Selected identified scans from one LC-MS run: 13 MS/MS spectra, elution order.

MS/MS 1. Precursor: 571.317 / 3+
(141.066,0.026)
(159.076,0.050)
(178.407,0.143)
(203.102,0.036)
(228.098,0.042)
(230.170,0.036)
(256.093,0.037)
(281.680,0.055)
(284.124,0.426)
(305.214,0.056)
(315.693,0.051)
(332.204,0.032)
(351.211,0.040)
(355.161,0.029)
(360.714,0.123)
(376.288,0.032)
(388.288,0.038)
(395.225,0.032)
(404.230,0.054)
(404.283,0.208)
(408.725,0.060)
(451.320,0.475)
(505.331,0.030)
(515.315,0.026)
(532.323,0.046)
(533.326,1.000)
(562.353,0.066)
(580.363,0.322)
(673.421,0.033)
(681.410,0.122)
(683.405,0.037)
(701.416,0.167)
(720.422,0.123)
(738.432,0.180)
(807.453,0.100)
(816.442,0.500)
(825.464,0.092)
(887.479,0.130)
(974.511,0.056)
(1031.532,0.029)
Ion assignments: 451.320 y1 | 580.363 y2 | 681.410 y3 | 738.432 y4 | 825.464 y5 | 404.283 b1 | 533.326 b2 | 701.416 b4 | 816.442 b5 | 887.479 b6 | 974.511 b7 | 1031.532 b8 | 562.353 y2-H2O | 281.680 y2-H2O++ | 332.204 y3-H2O++ | 720.422 y4-H2O | 360.714 y4-H2O++ | 807.453 y5-H2O | 404.230 y5-H2O++ | 515.315 b2-H2O | 683.405 b4-H2O | 376.288 a1 | 505.331 a2 | 673.421 a4 | 141.066 internal AS-H2O | 159.076 internal AS | 284.124 internal PAD | 355.161 internal PADA | 305.214 intact tag
Call: (tmtpro)-VEPADASGTEK(tmtpro)
Certainty: confident, 99%
Alternatives: nothing close
Protein: 4-trimethylaminobutyraldehyde dehydrogenase (ALDH9A1, P49189); Precursor neutral mass: 1710.929 Da

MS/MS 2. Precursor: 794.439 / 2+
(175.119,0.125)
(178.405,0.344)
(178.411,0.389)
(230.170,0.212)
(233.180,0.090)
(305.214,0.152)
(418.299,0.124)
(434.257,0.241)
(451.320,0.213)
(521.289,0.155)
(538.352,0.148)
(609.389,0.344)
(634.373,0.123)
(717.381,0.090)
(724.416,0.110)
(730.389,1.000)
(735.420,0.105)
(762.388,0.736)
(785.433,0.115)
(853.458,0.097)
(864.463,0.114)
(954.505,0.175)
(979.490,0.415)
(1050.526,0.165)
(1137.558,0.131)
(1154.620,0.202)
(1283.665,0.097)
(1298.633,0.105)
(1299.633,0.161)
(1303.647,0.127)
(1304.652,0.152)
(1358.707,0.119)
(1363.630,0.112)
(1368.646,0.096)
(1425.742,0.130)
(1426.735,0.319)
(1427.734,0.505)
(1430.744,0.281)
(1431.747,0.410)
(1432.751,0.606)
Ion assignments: 451.320 y1 | 538.352 y2 | 609.389 y3 | 724.416 y4 | 853.458 y5 | 954.505 y6 | 1154.620 y8 | 434.257 b1 | 521.289 b2 | 634.373 b3 | 735.420 b4 | 864.463 b5 | 979.490 b6 | 1050.526 b7 | 1137.558 b8 | 785.433 precursor-H2O++ | 305.214 intact tag
Call: (tmtpro)-ESLTEDASK(tmtpro)
Certainty: confident, 99%
Alternatives: nothing close
Protein: Fanconi anemia group D2 protein (FANCD2, Q9BXW9); Precursor neutral mass: 1586.863 Da

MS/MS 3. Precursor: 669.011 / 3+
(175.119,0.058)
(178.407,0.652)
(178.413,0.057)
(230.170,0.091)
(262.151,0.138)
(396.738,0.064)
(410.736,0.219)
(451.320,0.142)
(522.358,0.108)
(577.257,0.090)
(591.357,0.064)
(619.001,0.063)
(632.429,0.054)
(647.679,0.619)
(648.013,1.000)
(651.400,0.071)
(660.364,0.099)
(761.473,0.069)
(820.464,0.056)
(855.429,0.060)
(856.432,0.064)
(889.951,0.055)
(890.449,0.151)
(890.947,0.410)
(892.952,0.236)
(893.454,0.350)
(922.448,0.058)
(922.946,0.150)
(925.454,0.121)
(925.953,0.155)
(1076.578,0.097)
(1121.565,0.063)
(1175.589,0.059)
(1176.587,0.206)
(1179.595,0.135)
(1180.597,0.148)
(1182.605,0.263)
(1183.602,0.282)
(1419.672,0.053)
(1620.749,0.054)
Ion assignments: 451.320 y1 | 522.358 y2 | 651.400 y3 | 820.464 b4 | 410.736 b4++ | 1121.565 y7-CH4SO | 591.357 b2-NH3 | 1419.672 b9-CH4SO | 647.679 precursor-CH4SO+++ | 648.013 precursor-CH4SO+++ iso1
Call: (tmtpro)-FRPDM(ox)EEEEAK(tmtpro)
Certainty: fairly confident, 90%
Alternatives: nothing close
Protein: Proteasome subunit beta type-7 (PSMB7, Q99436); Precursor neutral mass: 2004.011 Da
Likely also present: (tmtpro)-TLLEGEESR, 2+, precursor 669.37. Ions: 175.119 y1 | 262.151 y2 | 577.257 y5 | 632.429 b3 | 761.473 b4 | 1076.578 b7

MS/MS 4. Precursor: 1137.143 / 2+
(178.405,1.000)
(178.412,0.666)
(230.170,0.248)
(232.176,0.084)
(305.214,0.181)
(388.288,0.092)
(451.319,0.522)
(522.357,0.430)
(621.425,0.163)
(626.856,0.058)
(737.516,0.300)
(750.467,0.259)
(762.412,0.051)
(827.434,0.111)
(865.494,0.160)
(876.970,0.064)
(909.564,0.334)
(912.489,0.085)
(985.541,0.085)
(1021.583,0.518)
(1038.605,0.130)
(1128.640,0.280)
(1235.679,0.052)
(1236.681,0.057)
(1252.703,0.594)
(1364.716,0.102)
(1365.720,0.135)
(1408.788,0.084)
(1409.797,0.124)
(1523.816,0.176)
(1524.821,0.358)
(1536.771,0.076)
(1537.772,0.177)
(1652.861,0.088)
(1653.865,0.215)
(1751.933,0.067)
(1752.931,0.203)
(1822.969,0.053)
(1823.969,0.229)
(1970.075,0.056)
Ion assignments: 451.319 y1 | 522.357 y2 | 621.425 y3 | 750.467 y4 | 865.494 y5 | 1021.583 y7 | 1235.679 y9 | 1364.716 y10 | 1536.771 y12 | 737.516 b1 | 909.564 b3 | 1038.605 b4 | 1252.703 b6 | 626.856 b6++ | 1408.788 b8 | 1523.816 b9 | 762.412 b9++ | 1652.861 b10 | 1751.933 b11 | 1822.969 b12 | 305.214 intact tag | 1236.681 y9 iso1 | 1365.720 y10 iso1 | 1409.797 b8 iso1
Call: (tmtpro)-K(tmtpro)GDEVDGVDEVAK(tmtpro)
Certainty: confident, 99%
Alternatives: nothing close
Protein: Poly [ADP-ribose] polymerase 1 (PARP1, P09874); Precursor neutral mass: 2272.271 Da

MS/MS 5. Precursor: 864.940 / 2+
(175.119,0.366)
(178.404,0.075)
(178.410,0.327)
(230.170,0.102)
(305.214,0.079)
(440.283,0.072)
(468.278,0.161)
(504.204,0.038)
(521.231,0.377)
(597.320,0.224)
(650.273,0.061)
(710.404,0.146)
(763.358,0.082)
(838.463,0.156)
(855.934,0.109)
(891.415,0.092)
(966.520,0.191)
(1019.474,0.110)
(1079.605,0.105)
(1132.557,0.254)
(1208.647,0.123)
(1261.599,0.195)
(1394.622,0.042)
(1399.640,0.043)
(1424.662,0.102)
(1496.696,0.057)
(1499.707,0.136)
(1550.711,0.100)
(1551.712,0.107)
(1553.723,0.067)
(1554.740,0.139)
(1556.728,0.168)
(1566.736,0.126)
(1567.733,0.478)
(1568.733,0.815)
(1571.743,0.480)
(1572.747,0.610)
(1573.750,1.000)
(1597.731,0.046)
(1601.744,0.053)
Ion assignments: 175.119 y1 | 521.231 y5 | 650.273 y6 | 763.358 y7 | 891.415 y8 | 1019.474 y9 | 1132.557 y10 | 1261.599 y11 | 468.278 b1 | 597.320 b2 | 710.404 b3 | 838.463 b4 | 966.520 b5 | 1079.605 b6 | 1208.647 b7 | 504.204 y5-NH3 | 440.283 a1 | 855.934 precursor-H2O++ | 305.214 intact tag
Call: (tmtpro)-YELQQLEGSSDR
Certainty: confident, 99%
Alternatives: nothing close
Protein: DNA repair protein RAD50 (RAD50, Q92878); Precursor neutral mass: 1727.865 Da

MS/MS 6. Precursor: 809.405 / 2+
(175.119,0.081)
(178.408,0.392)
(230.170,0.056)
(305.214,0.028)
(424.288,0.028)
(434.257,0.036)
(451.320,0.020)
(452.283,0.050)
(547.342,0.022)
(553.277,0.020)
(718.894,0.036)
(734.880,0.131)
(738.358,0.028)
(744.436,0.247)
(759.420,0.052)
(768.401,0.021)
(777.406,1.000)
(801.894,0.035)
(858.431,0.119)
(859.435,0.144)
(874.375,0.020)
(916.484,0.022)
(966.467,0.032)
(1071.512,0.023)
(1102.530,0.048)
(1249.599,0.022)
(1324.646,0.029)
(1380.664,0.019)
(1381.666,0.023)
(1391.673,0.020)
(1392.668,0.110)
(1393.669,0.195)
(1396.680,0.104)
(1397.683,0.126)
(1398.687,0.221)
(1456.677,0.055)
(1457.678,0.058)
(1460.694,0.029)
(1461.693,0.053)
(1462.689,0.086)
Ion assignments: 175.119 y1 | 744.436 y7 | 452.283 b1 | 874.375 b4 | 1102.530 y10-CH4SO | 966.467 b6-CH4SO | 424.288 a1 | 777.406 precursor-CH4SO++ | 305.214 intact tag
Call: (tmtpro)-FC(cam)M(ox)DGVQTALR
Certainty: fairly confident, 90%
Alternatives: nothing close
Protein: Conserved oligomeric Golgi complex subunit 4 (COG4, Q9H9E3); Precursor neutral mass: 1616.795 Da

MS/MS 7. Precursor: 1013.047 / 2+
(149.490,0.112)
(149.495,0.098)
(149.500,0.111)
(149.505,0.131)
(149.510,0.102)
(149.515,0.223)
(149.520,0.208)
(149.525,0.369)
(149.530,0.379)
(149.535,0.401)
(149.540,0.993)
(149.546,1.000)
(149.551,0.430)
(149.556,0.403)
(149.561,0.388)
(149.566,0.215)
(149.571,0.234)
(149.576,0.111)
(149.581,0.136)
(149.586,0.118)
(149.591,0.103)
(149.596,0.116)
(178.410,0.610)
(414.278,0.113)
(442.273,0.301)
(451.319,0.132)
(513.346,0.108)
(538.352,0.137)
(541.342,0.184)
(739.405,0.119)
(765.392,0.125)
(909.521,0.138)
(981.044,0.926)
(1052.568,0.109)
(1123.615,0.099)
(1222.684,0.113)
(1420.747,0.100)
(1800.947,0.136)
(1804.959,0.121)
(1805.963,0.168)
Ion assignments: 451.319 y1 | 538.352 y2 | 909.521 y5 | 1123.615 y7 | 1222.684 y8 | 442.273 b1 | 541.342 b2 | 1420.747 y10-CH4SO | 739.405 b4-CH4SO | 1052.568 b7-CH4SO | 414.278 a1 | 513.346 a2 | 981.044 precursor-CH4SO++
Call: (tmtpro)-HVM(ox)DVVDEELSK(tmtpro)
Certainty: fairly confident, 90%
Alternatives: nothing close
Protein: Lon protease homolog, mitochondrial (LONP1, P36776); Precursor neutral mass: 2024.079 Da

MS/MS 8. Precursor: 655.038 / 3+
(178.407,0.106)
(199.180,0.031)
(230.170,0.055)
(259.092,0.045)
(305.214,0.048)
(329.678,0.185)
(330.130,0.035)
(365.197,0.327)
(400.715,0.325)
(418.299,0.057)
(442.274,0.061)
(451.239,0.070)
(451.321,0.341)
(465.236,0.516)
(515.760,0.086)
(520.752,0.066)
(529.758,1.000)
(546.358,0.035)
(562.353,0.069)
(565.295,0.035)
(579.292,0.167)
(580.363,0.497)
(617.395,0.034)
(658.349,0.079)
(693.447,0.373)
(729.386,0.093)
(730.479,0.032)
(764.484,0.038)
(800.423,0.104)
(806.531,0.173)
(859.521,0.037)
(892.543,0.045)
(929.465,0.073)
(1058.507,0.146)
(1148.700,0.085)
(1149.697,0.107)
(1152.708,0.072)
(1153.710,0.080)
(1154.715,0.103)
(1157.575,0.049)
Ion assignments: 451.321 y1 | 580.363 y2 | 693.447 y3 | 806.531 y4 | 442.274 b1 | 658.349 b3 | 329.678 b3++ | 729.386 b4 | 365.197 b4++ | 800.423 b5 | 400.715 b5++ | 929.465 b6 | 465.236 b6++ | 1058.507 b7 | 529.758 b7++ | 1157.575 b8 | 579.292 b8++ | 562.353 y2-H2O | 520.752 b7-H2O++ | 259.092 internal EE | 330.130 internal AEE | 305.214 intact tag
Call: (tmtpro)-HTDAAEEVLLEK(tmtpro)
Certainty: confident, 99%
Alternatives: nothing close
Protein: 3-hydroxyisobutyryl-CoA hydrolase, mitochondrial (HIBCH, Q6NVY1); Precursor neutral mass: 1962.092 Da

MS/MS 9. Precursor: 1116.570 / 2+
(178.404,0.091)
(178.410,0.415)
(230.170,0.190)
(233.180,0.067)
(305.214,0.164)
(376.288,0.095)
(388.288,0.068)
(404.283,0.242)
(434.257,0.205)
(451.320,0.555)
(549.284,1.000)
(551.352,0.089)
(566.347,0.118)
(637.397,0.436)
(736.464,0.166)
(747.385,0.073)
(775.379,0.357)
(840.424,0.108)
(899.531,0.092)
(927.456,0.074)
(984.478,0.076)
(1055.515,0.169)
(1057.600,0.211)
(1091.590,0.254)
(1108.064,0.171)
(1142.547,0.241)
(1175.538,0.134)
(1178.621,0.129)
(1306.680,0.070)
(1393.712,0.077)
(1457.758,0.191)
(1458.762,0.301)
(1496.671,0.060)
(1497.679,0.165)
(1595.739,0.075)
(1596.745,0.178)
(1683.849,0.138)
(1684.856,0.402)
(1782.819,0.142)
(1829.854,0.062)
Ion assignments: 451.320 y1 | 637.397 y2 | 736.464 y3 | 899.531 y4 | 1057.600 y6 | 1457.758 y10 | 1683.849 y12 | 434.257 b1 | 549.284 b2 | 775.379 b4 | 1175.538 b8 | 1496.671 b11 | 1595.739 b12 | 747.385 a4 | 1108.064 precursor-NH3++ | 305.214 intact tag | 1458.762 y10 iso1
Call: (tmtpro)-EDPEPSTDGTYVWK(tmtpro)
Certainty: confident, 99%
Alternatives: nothing close
Protein: Prenylcysteine oxidase 1 (PCYOX1, Q9UHG3); Precursor neutral mass: 2231.125 Da

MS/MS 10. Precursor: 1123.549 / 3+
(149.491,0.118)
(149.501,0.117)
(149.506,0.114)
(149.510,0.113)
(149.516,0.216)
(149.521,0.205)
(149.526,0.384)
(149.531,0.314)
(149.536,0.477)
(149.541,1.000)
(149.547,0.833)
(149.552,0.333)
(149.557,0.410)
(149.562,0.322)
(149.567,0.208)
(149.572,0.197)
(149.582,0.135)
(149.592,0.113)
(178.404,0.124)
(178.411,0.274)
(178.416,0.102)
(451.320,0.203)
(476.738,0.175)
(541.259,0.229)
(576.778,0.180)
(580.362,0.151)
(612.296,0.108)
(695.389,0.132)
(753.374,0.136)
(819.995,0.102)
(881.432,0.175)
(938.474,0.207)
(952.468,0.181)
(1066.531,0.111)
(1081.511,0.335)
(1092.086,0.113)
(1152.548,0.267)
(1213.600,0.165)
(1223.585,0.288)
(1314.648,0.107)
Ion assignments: 451.320 y1 | 580.362 y2 | 695.389 y3 | 938.474 y5 | 1066.531 y6 | 1213.600 y7 | 1314.648 y8 | 753.374 b4 | 881.432 b5 | 952.468 b6 | 1081.511 b7 | 1152.548 b8 | 1223.585 b9
Call: (tmtpro)-EFGDQAEAAQDATLTTTTFQNEDEK(tmtpro)
Certainty: confident, 99%
Alternatives: nothing close
Protein: Condensin complex subunit 3 (NCAPG, Q9BPX3); Precursor neutral mass: 3367.625 Da

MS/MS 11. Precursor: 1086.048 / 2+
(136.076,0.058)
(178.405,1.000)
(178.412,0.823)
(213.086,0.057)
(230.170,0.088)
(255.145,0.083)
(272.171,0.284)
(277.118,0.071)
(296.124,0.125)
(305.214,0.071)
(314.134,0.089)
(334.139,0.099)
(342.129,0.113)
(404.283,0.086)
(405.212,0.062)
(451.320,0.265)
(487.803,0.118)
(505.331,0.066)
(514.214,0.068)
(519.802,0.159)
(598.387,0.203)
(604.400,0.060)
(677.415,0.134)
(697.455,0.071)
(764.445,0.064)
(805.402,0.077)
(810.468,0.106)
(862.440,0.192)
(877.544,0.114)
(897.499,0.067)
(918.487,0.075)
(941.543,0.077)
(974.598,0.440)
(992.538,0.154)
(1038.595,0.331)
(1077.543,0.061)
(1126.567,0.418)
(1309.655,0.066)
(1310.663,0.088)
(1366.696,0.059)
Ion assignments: 272.171 y2 | 862.440 y8 | 1366.696 y12 | 805.402 b5 | 918.487 b6 | 1309.655 b9 | 255.145 y2-NH3 | 1077.543 precursor-NH3++ | 136.076 imm(Y) | 305.214 intact tag | 1310.663 b9 iso1
Call: (tmtpro)-GNEAELYIDIGAYGEPR
Certainty: fairly confident, 90%
Alternatives: nothing close
Protein: Delta(24)-sterol reductase (DHCR24, Q15392); Precursor neutral mass: 2170.081 Da

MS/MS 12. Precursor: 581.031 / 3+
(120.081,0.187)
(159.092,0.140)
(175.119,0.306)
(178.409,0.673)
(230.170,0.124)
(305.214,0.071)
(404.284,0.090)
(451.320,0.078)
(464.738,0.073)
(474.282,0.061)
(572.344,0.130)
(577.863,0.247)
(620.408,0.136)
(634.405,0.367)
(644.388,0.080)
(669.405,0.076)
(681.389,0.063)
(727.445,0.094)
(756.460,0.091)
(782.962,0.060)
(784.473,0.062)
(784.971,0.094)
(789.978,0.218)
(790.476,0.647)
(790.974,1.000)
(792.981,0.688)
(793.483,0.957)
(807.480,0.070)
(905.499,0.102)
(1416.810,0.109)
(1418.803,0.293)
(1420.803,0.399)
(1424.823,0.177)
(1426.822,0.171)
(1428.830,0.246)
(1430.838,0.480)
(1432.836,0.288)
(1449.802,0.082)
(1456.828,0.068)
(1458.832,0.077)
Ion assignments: 175.119 y1 | 474.282 y3 | 644.388 y5 | 905.499 y7 | 669.405 y8++ | 404.284 b1 | 577.863 b5++ | 634.405 b6++ | 727.445 b7++ | 120.081 imm(F) | 159.092 imm(W) | 305.214 intact tag
Call: (tmtpro)-VK(tmtpro)NFGIWLR
Certainty: confident, 99%
Alternatives: nothing close
Protein: Large ribosomal subunit protein eL20 (RPL18A, Q02543); Precursor neutral mass: 1740.071 Da

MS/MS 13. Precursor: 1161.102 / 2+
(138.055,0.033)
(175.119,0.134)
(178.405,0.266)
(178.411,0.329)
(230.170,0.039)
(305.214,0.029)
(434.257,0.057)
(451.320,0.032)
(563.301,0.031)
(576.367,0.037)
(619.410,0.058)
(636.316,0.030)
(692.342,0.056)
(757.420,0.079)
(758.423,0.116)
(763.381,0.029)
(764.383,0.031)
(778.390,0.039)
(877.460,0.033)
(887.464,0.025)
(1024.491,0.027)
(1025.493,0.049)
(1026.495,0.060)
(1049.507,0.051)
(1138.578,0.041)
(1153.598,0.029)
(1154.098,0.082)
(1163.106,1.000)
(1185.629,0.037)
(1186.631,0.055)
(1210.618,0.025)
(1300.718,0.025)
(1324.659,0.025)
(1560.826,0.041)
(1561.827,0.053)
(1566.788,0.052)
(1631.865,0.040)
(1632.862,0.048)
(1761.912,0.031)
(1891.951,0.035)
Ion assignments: 175.119 y1 | 757.420 y7 | 434.257 b1 | 563.301 b2 | 692.342 b3 | 763.381 b4 | 1024.491 b7 | 305.214 intact tag
Call: (tmtpro)-EEEAGGFIANLEPVSLADR
Certainty: fairly confident, 90%
Alternatives: nothing close
Protein: Exosome complex component RRP4 (EXOSC2, Q13868); Precursor neutral mass: 2320.189 Da

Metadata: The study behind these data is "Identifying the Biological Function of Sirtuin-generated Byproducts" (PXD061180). Sample source (organism): Homo sapiens. Conditions of this sample: strain: HCT116; material: cell lysate; extract: soluble fraction after 48-58 °C heat gradient; multiplexed treatments: water control, O-acetyl-ADP-ribose, ADP-ribose, nicotinamide, NAD, AMP (1 mM each). Proteolytic enzyme: trypsin. Acquired on Orbitrap Fusion Lumos with HCD.